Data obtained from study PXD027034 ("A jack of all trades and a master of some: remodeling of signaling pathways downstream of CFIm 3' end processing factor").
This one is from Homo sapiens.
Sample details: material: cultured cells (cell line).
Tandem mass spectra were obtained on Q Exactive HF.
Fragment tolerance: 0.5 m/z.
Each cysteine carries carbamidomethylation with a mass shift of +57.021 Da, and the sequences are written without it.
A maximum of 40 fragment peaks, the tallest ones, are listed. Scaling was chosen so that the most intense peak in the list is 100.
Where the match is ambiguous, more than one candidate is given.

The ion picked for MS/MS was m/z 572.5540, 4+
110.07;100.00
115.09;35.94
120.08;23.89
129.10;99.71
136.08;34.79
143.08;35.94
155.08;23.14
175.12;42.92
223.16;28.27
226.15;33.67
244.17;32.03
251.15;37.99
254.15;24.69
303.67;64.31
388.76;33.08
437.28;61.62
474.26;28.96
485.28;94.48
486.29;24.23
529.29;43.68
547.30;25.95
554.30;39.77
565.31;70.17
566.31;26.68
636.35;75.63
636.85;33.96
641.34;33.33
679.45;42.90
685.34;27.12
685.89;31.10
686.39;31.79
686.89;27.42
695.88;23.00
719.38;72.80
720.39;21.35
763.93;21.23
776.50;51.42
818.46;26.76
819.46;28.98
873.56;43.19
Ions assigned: no assignments
Suggested sequence: none found